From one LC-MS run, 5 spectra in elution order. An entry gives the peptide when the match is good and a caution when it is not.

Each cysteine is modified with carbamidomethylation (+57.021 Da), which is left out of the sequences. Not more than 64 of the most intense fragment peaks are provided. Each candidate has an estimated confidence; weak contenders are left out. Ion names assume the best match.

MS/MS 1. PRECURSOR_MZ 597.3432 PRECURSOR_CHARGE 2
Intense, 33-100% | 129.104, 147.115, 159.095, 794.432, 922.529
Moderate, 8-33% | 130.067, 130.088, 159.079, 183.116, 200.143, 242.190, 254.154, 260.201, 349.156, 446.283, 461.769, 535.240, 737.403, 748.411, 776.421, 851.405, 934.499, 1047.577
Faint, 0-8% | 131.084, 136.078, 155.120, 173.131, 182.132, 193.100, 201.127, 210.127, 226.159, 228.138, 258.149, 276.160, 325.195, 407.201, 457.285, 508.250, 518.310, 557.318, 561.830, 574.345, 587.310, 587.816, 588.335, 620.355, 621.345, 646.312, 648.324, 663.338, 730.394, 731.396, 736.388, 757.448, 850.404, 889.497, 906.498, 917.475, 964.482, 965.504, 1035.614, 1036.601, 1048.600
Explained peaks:
mz,ion
147.115,y1 +K
260.201,y2 +L
446.283,y3 +W
574.345,y4 +Q
737.403,y5 +Y
794.432,y6 +G
922.529,y7 +K
461.769,y7(2+)
1035.614,y8 +L
518.310,y8(2+)
561.830,y9(2+) +S
159.079,b2 +AS
457.285,b5 +LKG
620.355,b6 +Y
748.411,b7 +Q
934.499,b8 +W
1047.577,b9 +L
129.104,y1-18
130.088,y1-17
242.190,y2-18
557.318,y4-17
254.154,b3-18
730.394,b7-18
917.475,b8-17
131.084,a2
906.498,a8
588.335,parent-18(2+)
173.131,internal SL-28
183.116,internal SL-18
201.127,internal SL
349.156,internal GYQ
535.240,internal GYQW
136.078,imm(Y)
159.095,imm(W)
Suggested sequence: ASLKGYQWLK - toss-up, 50% / ASIKGYQWLK - toss-up, 50%
Leucine and isoleucine cannot be told apart here.

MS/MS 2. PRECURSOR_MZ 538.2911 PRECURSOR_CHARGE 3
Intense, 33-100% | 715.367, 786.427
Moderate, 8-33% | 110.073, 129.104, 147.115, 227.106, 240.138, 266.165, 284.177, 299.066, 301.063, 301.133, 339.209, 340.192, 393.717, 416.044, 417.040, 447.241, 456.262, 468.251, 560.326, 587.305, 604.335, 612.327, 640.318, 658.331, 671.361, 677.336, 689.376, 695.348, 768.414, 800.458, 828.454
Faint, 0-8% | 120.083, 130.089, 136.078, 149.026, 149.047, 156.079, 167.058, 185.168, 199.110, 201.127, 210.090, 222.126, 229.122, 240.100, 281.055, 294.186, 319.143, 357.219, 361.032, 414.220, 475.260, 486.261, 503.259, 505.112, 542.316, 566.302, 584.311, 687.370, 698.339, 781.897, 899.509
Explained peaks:
mz,ion
147.115,y1 +K
284.177,y2 +H
447.241,y3 +Y
560.326,y4 +L
689.376,y5 +E
786.427,y6 +P
393.717,y6(2+)
899.509,y7 +L
357.219,b3 +EKV
486.261,b4 +E
129.104,y1-18
130.089,y1-17
266.165,y2-18
542.316,y4-18
671.361,y5-18
768.414,y6-18
240.138,b2-18
339.209,b3-18
340.192,b3-17
468.251,b4-18
199.110,internal PE-28
201.127,internal VE-28
227.106,internal PE
229.122,internal VE
301.133,internal YH
414.220,internal LYH
503.259,internal PELY
640.318,internal PELYH
110.073,imm(H)
136.078,imm(Y)
Suggested sequence: EKVEVQ[Deamidated]LPELYHK - likely, 70% / EKVEVQLPELYHK selected as M+1 - long shot, 20%
Deamidation and a 13C precursor both add about 1 Da.
Taxon: Homo sapiens

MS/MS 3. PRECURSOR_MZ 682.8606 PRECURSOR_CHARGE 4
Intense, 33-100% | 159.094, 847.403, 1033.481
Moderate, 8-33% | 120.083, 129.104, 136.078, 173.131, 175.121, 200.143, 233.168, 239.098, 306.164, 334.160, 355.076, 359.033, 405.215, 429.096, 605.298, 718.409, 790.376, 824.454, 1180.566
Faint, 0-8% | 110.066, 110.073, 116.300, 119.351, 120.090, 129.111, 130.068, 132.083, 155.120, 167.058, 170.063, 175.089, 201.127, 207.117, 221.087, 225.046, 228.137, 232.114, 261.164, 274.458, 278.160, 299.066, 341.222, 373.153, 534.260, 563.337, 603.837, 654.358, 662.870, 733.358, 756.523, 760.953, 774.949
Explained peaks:
mz,ion
175.121,y1 +R
405.215,y3 +TE
534.260,y4 +E
605.298,y5 +A
733.358,y6 +Q
790.376,y7 +G
847.403,y8 +G
1033.481,y9 +W
1180.566,y10 +F
603.837,b10(2+)
654.358,b11(2+) +T
718.409,b12(2+) +K
774.949,b13(2+) +I
233.168,internal IF-28
261.164,internal IF
306.164,internal FW-28
334.160,internal FW
120.083,imm(F)
136.078,imm(Y)
159.094,imm(W)
Suggested sequence: GWRRSSYVITTKIFWGGQAETER - very likely, 90%
Chemical formula: C123H186N36O35; Calculated mass: 2727.3881 Da; Taxon: Homo sapiens; Order not shown by the fragments: G1-T10, T21-E22

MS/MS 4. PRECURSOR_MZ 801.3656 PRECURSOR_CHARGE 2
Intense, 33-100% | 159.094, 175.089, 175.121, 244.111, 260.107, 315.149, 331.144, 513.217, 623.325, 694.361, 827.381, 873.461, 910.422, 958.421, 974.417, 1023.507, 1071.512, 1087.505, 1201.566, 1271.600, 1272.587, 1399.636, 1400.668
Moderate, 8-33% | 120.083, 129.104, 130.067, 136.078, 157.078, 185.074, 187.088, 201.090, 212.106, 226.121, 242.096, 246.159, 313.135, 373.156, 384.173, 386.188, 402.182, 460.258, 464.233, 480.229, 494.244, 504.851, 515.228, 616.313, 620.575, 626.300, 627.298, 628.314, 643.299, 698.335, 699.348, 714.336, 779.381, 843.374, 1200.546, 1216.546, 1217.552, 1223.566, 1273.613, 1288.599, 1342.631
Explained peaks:
mz,ion
175.121,y1 +R
246.159,y2 +A
464.233,y4 +SM
627.298,y5 +Y
698.335,y6 +A
827.381,y7 +E
974.417,y8 +M[Oxidation]
1087.505,y9 +I
1216.546,y10 +E
244.111,b2 +WG
315.149,b3 +A
386.188,b4 +A
515.228,b5 +E
628.314,b6 +I
910.422,y8-64
1023.507,y9-64
136.078,imm(Y)
159.094,imm(W)
1217.552,y10 13C
Suggested sequence: WGAAEIM[Oxidation]EAYSMAR - very likely, 90% / WGAAEIMEAYSM[Oxidation]AR - long shot, 5%
These differ only in where the modification sits.
Chemical formula: C69H104N18O22S2; Calculated mass: 1600.7014 Da; Taxon: Homo sapiens; Order not shown by the fragments: W1-G2, S11-M12

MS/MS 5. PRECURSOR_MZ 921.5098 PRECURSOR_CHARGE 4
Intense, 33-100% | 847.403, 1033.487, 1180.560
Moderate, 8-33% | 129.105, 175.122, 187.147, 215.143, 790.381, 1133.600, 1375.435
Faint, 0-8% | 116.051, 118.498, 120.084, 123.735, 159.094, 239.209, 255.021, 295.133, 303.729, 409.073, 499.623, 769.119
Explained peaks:
mz,ion
175.122,y1 +R
790.381,y7
847.403,y8 +G
1033.487,y9 +W
1180.560,y10 +F
215.143,b2 +TL
187.147,a2
120.084,imm(F)
159.094,imm(W)
Suggested sequence: TLGNILKSKGWRRSSYVITTKIFWGGQAETER - toss-up, 60% / something unlisted - toss-up, 40%

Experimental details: This sample is of Homo sapiens origin. Proteins were digested with trypsin. Fragmentation | HCD.